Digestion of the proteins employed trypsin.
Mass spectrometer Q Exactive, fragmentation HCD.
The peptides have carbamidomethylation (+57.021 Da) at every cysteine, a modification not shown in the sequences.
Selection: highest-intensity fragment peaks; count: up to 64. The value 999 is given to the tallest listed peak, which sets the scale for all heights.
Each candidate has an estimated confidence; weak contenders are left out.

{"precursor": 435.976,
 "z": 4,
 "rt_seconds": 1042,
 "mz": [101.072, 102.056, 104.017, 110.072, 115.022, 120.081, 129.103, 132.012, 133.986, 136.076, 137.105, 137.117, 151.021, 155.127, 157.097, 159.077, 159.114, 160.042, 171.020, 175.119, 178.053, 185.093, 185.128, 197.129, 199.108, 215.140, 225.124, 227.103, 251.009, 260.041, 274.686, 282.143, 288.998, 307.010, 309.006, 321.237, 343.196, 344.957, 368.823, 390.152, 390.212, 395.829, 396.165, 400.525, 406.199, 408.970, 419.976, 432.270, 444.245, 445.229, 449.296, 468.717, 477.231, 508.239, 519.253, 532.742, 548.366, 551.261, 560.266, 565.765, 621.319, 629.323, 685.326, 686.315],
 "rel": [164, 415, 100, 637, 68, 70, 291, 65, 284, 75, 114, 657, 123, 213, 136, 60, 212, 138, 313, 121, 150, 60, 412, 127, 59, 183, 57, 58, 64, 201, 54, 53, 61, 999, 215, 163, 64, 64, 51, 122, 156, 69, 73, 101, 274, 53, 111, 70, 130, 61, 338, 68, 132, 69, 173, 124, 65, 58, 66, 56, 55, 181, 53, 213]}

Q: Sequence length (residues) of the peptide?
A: The peptide has 13 residues.

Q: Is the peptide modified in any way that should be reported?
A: Yes, modified as follows: a heavy SILAC label on R1, oxidation on M2, a heavy SILAC label on K12 and a heavy SILAC label on R13.

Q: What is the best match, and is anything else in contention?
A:
* R(+10.01)M(+15.99)EELHNQEVQK(+8.01)R(+10.01), probability 99%

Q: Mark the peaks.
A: {"110.072": "Imm-H", "102.056": "Imm-E", "185.128": "y1", "449.296": "y3", "101.072": "Imm-Q", "321.237": "y2", "532.742": "b8++", "419.976": "p-CH4SO++++", "432.270": "y3-NH3", "508.239": "b4-CH4SO", "468.717": "b7++", "548.366": "y4", "274.686": "y4++", "685.326": "b5"}